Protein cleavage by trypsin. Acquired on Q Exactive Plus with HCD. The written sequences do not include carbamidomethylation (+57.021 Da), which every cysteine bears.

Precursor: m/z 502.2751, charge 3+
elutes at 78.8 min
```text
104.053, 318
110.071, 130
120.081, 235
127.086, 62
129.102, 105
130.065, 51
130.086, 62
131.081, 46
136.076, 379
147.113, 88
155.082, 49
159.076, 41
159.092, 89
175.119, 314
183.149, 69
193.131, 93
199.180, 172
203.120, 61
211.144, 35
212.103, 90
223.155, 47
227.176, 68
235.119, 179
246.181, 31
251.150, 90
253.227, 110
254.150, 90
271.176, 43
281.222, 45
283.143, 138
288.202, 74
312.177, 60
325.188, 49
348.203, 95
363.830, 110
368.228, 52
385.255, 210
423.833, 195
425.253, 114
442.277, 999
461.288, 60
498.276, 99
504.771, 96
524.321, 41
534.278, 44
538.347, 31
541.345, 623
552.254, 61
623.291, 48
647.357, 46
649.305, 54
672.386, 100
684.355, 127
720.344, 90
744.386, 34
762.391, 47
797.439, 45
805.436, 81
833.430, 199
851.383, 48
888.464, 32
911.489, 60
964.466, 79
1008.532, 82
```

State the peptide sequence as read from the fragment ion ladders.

The precursor, m/z 502.2751 with charge state 3+, has neutral mass 1503.803 Da.

y series | from C-terminus | start H2O + H+ (19.018):
y1 175.119: +156.101 = R
y2 288.202: +113.083 = L/I
y3 385.255: +97.053 = P
y4 442.277: +57.022 = G
y5 541.345: +99.068 = V
y6 672.386: +131.041 = M
What remains between the final y ion and the whole peptide (MH+)? 832.42 = an unresolved gap

From the N-terminus, the b series, with one proton (1.007) as its origin:
b2 211.144: +210.137 = a gap consistent with L/I + P
b3 348.203: +137.059 = H
b4 461.288: +113.085 = L/I
b6 762.391: +301.103 = a gap consistent with D + W
b7 833.430: +71.039 = A
b8 964.466: +131.036 = M

That gives {210.137}HL{301.103}AMVGPLR; these steps do not settle the rest. Mass does not tell L from I, so L stands for either.

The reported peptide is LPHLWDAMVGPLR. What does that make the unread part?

LP accounts for the 210.137 gap (calc. 210.137).
WD accounts for the 301.103 gap (calc. 301.106).
Calculated mass 1503.802 Da; observed 1503.803 Da.

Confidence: 99%
Marked peaks: 104.053 [M immonium] | 110.071 [H immonium] | 127.086 [int GP-CO] | 155.082 [int GP] | 159.092 [W immonium] | 175.119 [y1] | 183.149 [a2] | 193.131 [y3 2+] | 211.144 [b2] | 223.155 [int HL-CO] | 235.119 [int PH] | 251.150 [int HL] | 254.150 [int VGP] | 271.176 [y5 2+] | 288.202 [y2] | 348.203 [b3] | 368.228 [y3-NH3] | 385.255 [y3] | 425.253 [y4-NH3] | 442.277 [y4] | 461.288 [b4] | 524.321 [y5-NH3] | 534.278 [int PHLW] | 541.345 [y5] | 552.254 [int HLWD] | 649.305 [int PHLWD] | 672.386 [y6] | 720.344 [int PHLWDA] | 744.386 [b6-H2O] | 762.391 [b6] | 805.436 [a7] | 833.430 [b7] | 964.466 [b8]
Probable second peptide in the scan: GTLILPNLWSVHR, charge 3, m/z 502.63; its peaks: 159.076 [b2] | 312.177 [y2] | 498.276 [y4] | 684.355 [y5] | 797.439 [y6] | 911.489 [y7] | 1008.532 [y8]